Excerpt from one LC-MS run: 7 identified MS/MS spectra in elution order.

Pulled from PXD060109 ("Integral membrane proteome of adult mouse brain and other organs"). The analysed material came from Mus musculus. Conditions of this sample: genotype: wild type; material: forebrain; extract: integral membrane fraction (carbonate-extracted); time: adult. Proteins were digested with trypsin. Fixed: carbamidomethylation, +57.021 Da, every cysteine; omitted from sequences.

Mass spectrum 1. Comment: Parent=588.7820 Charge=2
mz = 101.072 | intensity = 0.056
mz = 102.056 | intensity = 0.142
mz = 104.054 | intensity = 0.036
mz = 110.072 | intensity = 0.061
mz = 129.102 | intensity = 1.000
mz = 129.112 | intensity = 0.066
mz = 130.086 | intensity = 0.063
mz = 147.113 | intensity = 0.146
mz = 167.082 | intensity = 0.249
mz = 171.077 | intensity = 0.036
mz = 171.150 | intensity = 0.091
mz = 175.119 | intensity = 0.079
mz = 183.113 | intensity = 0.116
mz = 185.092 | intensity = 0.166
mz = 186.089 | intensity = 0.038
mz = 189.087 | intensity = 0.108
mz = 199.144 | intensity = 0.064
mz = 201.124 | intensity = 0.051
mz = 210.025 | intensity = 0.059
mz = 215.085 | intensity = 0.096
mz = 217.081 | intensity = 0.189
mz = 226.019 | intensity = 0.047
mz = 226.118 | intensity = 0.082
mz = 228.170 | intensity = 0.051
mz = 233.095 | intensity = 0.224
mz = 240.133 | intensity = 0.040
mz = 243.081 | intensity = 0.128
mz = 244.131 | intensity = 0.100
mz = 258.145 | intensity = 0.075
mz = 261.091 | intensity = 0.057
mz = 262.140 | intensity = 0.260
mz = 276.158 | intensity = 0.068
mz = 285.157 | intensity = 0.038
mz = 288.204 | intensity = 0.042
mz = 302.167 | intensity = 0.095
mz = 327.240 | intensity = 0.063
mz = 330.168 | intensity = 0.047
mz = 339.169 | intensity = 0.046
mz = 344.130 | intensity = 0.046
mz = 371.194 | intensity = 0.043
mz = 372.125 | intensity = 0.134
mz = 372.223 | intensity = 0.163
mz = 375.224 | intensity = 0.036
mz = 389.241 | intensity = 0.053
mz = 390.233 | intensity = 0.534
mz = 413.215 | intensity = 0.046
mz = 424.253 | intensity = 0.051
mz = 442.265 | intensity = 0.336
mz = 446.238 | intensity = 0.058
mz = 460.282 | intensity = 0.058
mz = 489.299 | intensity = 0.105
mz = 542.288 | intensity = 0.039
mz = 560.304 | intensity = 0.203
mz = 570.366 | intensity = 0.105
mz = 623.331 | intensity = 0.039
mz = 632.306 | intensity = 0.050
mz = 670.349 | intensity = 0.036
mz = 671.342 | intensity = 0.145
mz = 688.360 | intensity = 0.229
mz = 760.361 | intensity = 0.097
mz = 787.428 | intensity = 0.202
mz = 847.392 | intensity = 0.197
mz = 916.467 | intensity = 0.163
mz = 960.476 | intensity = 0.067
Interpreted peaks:
m/z 101.072: imm Q
m/z 102.056: a1
m/z 104.054: imm M
m/z 129.102: y1-H2O
m/z 130.086: y1-NH3
m/z 147.113: y1
m/z 233.095: a2
m/z 243.081: b2-H2O
m/z 258.145: y2-H2O
m/z 261.091: b2
m/z 276.158: y2
m/z 285.157: internal-ANV
m/z 372.125: b3-H2O
m/z 375.224: y3
m/z 413.215: internal-VQAN
m/z 542.288: y5-H2O
m/z 560.304: y5
m/z 670.349: y6-H2O
m/z 671.342: y6-NH3
m/z 688.360: y6
m/z 787.428: y7
m/z 916.467: y8
Top hit: EMEVQANVEK
ID confidence: 0.99
Other possibilities: none in contention
Precursor error: +0.2 ppm | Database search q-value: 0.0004 | Taxon: Mus musculus | Residues whose order the peaks leave open: E1-M2, A6-N7

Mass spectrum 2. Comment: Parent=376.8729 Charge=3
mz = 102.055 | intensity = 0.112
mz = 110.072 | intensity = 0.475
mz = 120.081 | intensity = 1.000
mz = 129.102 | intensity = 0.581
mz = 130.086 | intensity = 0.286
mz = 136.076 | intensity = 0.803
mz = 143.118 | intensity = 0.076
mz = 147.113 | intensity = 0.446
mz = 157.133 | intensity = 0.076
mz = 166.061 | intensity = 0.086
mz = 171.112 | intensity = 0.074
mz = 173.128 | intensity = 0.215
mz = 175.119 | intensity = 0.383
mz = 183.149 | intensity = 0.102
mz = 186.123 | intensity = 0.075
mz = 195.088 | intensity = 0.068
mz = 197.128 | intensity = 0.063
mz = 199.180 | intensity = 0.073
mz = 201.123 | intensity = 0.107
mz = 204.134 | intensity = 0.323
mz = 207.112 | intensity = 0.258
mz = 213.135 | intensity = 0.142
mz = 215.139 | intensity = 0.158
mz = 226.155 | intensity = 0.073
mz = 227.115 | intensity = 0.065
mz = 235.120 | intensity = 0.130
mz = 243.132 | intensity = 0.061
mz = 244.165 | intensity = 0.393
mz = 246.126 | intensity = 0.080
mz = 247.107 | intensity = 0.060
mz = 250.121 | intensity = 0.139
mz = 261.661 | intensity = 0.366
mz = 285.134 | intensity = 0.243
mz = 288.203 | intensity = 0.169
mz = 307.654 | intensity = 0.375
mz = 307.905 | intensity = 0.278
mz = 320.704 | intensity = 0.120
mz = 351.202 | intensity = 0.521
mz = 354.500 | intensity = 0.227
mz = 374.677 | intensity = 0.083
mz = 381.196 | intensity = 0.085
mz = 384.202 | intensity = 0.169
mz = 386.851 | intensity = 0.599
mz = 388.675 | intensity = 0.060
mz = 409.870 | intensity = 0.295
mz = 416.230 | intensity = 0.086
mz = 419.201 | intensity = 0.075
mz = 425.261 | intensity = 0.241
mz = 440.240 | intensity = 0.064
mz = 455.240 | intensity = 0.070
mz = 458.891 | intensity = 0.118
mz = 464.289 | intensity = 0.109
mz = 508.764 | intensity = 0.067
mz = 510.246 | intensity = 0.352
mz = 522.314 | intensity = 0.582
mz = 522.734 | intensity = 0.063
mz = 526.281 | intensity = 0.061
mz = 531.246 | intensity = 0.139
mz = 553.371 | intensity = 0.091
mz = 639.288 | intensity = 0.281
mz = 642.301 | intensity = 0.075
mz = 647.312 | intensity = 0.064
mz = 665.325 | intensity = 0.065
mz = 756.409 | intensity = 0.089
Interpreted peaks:
m/z 120.081: imm F
m/z 129.102: y1-H2O
m/z 130.086: y1-NH3
m/z 147.113: y1
m/z 186.123: y2-H2O
m/z 204.134: y2
m/z 351.202: y3
m/z 381.196: b8-NH3^2+
m/z 416.230: b4-H2O
m/z 464.289: y4
m/z 647.312: b7-H2O
m/z 665.325: b7
Top hit: KFASSGSIFGK
ID confidence: 0.90
Other possibilities: none in contention
Precursor error: -0.6 ppm | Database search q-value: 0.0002 | Taxon: Mus musculus | Residues whose order the peaks leave open: K1-S7
Likely co-fragmented peptide: SRHEEHERPPFVAYPHLR, charge 6, m/z 377.03; its peaks: y1 175.119, y2 288.203, y3 425.261, b4 510.246, y4 522.314, b5 639.288

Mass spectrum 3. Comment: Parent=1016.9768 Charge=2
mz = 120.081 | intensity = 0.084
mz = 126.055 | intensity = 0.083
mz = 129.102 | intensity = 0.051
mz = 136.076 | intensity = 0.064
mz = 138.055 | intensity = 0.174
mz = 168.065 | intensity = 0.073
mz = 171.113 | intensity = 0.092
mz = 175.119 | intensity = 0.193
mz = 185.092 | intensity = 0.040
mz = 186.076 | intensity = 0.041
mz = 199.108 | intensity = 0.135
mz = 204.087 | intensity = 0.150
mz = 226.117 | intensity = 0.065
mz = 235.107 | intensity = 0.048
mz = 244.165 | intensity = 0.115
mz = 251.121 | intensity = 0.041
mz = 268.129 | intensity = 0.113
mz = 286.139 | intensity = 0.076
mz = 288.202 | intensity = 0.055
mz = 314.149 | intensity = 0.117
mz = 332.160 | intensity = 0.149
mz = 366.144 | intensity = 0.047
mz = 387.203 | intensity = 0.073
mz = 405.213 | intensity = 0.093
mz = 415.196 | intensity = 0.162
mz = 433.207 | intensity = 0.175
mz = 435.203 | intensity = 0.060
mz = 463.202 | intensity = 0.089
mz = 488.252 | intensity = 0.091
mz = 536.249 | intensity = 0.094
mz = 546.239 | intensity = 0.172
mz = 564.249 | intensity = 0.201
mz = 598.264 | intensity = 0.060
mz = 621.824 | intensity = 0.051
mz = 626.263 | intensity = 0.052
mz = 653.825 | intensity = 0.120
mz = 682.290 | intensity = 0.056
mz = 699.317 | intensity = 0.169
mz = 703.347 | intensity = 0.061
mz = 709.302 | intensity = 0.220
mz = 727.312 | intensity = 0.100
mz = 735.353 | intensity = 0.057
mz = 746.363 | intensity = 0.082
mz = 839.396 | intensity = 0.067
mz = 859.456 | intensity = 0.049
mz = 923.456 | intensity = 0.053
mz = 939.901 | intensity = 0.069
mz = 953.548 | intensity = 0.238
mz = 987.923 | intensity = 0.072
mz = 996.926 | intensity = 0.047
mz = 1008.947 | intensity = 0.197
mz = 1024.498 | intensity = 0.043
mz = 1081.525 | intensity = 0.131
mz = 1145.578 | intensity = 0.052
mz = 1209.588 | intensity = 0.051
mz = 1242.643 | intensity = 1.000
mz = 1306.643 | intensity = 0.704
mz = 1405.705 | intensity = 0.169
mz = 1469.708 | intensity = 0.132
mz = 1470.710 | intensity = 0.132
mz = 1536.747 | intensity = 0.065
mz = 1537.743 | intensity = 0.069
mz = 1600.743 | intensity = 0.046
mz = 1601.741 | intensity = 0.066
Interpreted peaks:
m/z 120.081: imm F
m/z 136.076: imm Y
m/z 171.113: a2
m/z 175.119: y1
m/z 185.092: internal-PS
m/z 199.108: b2
m/z 226.117: internal-PQ
m/z 235.107: internal-SF
m/z 268.129: b3-H2O
m/z 286.139: b3
m/z 288.202: y2
m/z 314.149: internal-PSF-H2O
m/z 332.160: internal-PSF
m/z 405.213: a4
m/z 415.196: b4-H2O
m/z 433.207: b4
m/z 463.202: internal-PSFM
m/z 488.252: internal-QM(+15.99)VL
m/z 536.249: a5
m/z 546.239: b5-H2O
m/z 564.249: b5
m/z 621.824: y12-CH4SO^2+
m/z 626.263: internal-PSFMY
m/z 653.825: y12^2+
m/z 699.317: a6
m/z 709.302: b6-H2O
m/z 727.312: b6
m/z 735.353: y13^2+
m/z 859.456: y8-CH4SO
m/z 923.456: y8
m/z 1024.498: y9
m/z 1081.525: y10
m/z 1209.588: y11
m/z 1242.643: y12-CH4SO
m/z 1306.643: y12
m/z 1405.705: y13-CH4SO
m/z 1469.708: y13
m/z 1470.710: y13 13C
m/z 1536.747: y14-CH4SO
m/z 1537.743: y14-CH4SO 13C
m/z 1600.743: y14
m/z 1601.741: y14 13C
Top hit: TPSFMYPQGTSSSQM(+15.99)VLR
ID confidence: 0.99
Other possibilities: none in contention
Precursor error: -0.2 ppm | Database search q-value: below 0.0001 | Taxon: Mus musculus | Residues whose order the peaks leave open: T1-P2, S11-V16

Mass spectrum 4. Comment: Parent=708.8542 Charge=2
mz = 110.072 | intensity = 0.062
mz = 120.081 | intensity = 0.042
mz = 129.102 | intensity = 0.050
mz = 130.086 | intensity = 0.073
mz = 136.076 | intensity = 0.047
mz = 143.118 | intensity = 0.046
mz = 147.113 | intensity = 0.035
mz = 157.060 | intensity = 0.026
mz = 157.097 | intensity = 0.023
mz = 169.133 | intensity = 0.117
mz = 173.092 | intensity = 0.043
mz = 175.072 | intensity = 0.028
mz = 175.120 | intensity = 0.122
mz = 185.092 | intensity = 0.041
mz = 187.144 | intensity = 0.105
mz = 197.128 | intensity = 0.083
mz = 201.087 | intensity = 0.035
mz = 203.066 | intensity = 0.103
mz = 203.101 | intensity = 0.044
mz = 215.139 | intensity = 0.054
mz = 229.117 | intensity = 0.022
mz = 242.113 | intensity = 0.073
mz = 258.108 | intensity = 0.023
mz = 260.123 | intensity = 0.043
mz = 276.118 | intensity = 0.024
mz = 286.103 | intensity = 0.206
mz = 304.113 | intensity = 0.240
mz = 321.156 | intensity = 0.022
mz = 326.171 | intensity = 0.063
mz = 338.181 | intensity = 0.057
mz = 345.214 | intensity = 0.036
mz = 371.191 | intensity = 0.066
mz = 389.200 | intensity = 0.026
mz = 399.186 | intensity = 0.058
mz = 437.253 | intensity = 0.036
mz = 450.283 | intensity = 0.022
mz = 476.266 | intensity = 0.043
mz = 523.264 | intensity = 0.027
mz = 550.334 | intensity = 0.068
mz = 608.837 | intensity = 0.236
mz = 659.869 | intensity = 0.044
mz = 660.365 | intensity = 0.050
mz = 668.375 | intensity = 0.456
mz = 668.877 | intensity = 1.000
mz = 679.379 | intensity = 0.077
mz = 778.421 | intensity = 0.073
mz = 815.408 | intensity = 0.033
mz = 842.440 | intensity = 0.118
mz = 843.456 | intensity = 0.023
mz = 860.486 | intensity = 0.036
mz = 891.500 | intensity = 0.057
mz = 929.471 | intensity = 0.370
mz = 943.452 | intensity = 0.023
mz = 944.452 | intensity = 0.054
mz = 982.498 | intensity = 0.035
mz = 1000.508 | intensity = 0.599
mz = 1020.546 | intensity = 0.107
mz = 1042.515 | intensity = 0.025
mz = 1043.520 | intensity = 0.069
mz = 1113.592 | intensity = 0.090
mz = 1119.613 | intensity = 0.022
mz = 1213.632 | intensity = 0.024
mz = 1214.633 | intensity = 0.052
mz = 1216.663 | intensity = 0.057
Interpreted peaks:
m/z 136.076: imm Y
m/z 175.072: a2
m/z 175.120: y1
m/z 203.066: b2
m/z 276.118: a3
m/z 286.103: b3-H2O
m/z 304.113: b3
m/z 321.156: y2-NH3
m/z 338.181: y2
m/z 399.186: b4-H2O
m/z 437.253: y3
m/z 550.334: y4
m/z 679.379: y5
m/z 842.440: y6
m/z 929.471: y7
m/z 982.498: y8-H2O
m/z 1000.508: y8
m/z 1113.592: y9
m/z 1214.633: y10
Top hit: SDTIASYELVYR
ID confidence: 0.99
Other possibilities: none in contention
Precursor error: +0.4 ppm | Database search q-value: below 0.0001 | Taxon: Mus musculus | Residues whose order the peaks leave open: S1-D2

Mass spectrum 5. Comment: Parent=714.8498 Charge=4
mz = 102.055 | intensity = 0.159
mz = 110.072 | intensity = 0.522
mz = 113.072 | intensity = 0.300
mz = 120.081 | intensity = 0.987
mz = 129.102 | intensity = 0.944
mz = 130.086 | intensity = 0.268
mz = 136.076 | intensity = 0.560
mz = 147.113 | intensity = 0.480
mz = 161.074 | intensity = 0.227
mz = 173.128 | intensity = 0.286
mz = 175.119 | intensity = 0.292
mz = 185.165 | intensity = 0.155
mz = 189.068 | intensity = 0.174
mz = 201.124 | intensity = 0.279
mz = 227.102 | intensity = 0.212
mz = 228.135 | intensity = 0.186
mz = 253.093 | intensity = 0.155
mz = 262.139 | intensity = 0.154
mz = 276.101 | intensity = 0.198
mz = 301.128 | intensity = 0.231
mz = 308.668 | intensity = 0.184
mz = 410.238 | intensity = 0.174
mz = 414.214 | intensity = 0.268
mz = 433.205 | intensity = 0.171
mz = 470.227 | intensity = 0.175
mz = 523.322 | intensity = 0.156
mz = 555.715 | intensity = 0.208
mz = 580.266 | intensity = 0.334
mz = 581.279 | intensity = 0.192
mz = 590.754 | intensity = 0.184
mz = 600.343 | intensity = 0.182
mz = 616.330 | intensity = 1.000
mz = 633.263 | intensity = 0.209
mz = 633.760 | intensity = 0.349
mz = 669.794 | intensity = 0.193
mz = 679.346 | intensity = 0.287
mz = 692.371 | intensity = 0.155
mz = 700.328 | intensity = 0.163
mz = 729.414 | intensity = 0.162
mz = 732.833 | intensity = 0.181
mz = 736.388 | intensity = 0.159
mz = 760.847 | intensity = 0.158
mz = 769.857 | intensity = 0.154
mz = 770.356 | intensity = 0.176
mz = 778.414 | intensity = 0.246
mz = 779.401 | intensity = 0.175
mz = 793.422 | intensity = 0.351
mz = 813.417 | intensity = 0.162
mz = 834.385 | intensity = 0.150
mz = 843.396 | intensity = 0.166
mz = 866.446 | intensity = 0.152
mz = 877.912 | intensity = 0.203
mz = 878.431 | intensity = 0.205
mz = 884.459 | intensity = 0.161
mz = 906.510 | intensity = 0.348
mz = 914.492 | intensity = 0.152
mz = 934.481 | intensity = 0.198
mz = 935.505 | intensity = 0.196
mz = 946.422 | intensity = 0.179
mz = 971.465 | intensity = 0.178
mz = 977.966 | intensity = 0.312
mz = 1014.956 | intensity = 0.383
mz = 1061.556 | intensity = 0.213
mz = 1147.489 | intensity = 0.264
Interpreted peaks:
m/z 102.055: imm E
m/z 110.072: imm H
m/z 120.081: imm F
m/z 129.102: y1-H2O
m/z 130.086: y1-NH3
m/z 136.076: imm Y
m/z 147.113: y1
m/z 262.139: y2
m/z 308.668: y5^2+
m/z 470.227: internal-PEKD
m/z 616.330: y5
m/z 669.794: b11^2+
m/z 729.414: y6
m/z 760.847: b13-H2O^2+
m/z 769.857: b13^2+
m/z 770.356: b13^2+ 13C
m/z 834.385: b14-H2O^2+
m/z 1014.956: b17^2+
Top hit: KGM(+15.99)DYLFSQHDLSFLDDVIPEKDK
ID confidence: 0.90
Other possibilities: none in contention
Precursor error: +0.5 ppm | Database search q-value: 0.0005 | Taxon: Mus musculus | Residues whose order the peaks leave open: K1-D11, L12-S13, F14-D17, P20-K22

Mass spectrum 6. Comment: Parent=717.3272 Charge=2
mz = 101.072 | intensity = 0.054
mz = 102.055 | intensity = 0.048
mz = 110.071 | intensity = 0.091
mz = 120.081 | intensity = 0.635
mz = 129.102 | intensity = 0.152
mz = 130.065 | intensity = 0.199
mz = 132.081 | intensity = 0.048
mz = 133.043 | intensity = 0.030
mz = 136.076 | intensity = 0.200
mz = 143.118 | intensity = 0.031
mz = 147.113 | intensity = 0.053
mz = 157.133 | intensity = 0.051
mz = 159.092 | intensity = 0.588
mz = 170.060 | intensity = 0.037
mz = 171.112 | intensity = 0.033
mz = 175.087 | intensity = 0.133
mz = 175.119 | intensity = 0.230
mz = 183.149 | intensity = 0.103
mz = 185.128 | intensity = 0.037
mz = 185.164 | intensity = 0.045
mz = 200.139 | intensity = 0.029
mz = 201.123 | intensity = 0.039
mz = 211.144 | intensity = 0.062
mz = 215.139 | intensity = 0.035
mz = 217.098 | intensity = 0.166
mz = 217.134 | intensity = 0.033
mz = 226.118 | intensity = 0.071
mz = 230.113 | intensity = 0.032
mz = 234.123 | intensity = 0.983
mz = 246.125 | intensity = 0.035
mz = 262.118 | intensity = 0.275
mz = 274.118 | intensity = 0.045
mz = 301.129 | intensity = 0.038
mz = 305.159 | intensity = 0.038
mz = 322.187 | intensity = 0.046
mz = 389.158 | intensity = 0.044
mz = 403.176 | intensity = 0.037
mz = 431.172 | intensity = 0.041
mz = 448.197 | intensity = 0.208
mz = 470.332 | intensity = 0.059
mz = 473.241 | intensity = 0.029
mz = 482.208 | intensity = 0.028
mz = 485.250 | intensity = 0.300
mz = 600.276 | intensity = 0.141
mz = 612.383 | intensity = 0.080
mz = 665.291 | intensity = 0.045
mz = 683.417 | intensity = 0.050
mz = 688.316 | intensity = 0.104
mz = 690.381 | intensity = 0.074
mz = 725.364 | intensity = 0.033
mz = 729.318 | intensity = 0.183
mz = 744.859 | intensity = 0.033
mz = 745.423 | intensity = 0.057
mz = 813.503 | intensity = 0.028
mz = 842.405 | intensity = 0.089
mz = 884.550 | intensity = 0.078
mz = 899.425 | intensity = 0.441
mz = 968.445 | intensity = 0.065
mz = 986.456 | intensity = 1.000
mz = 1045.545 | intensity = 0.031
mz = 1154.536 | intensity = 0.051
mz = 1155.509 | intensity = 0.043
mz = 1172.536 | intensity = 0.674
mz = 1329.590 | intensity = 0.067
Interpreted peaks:
m/z 102.055: imm E
m/z 120.081: imm F
m/z 136.076: imm Y
m/z 143.118: internal-GL-CO
m/z 159.092: imm W
m/z 171.112: internal-GL
m/z 175.119: y1
m/z 234.123: a2
m/z 246.125: internal-WS-CO
m/z 262.118: b2
m/z 274.118: internal-WS
m/z 305.159: y2-NH3
m/z 322.187: y2
m/z 431.172: b3-NH3
m/z 448.197: b3
m/z 485.250: y3
m/z 600.276: y4
m/z 729.318: y5
m/z 842.405: y6
m/z 899.425: y7
m/z 968.445: y8-H2O
m/z 986.456: y8
m/z 1155.509: y9-NH3
m/z 1172.536: y9
Top hit: NFWSGLEDYFR
ID confidence: 0.99
Other possibilities: none in contention
Precursor error: -0.9 ppm | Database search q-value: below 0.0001 | Taxon: Mus musculus | Residues whose order the peaks leave open: N1-F2

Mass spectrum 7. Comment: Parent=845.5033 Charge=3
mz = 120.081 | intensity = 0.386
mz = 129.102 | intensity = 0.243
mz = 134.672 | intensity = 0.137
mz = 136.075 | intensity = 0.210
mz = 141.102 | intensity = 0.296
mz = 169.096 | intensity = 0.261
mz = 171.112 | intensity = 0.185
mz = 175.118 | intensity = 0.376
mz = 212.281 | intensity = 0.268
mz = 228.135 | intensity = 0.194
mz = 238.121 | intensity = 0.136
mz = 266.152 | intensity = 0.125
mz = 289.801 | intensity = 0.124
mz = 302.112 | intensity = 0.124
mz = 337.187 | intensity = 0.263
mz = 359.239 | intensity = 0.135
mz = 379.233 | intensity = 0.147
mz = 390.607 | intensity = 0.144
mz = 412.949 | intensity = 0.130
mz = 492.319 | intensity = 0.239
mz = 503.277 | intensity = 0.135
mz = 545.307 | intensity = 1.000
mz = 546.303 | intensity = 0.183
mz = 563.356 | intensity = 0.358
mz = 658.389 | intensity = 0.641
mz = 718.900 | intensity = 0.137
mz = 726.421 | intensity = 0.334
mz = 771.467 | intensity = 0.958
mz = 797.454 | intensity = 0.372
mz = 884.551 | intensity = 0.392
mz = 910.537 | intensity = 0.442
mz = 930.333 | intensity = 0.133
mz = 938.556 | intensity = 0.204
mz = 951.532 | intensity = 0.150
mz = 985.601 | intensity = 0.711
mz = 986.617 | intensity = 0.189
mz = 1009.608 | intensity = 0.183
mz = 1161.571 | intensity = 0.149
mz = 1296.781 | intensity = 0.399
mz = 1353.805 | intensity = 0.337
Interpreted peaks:
m/z 136.075: imm Y
m/z 141.102: a2
m/z 169.096: b2
m/z 171.112: internal-LG
m/z 175.118: y1
m/z 266.152: b3
m/z 337.187: b4
m/z 359.239: y3
m/z 379.233: internal-PPAL
m/z 492.319: internal-PPALI
m/z 545.307: y5
m/z 563.356: b6
m/z 658.389: y6
m/z 726.421: b7
m/z 771.467: y7
m/z 797.454: b8
m/z 884.551: y8
m/z 910.537: b9
m/z 985.601: y9
m/z 1009.608: b10
m/z 1296.781: y12
m/z 1353.805: y13
Top hit: APPALIYALVTAGPTLTILLGELAR
ID confidence: 0.99
Other possibilities: none in contention
Precursor error: -0.1 ppm | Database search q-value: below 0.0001 | Taxon: Mus musculus | Residues whose order the peaks leave open: A1-P2, T11-A12, P14-L16, G21-E22, L23-A24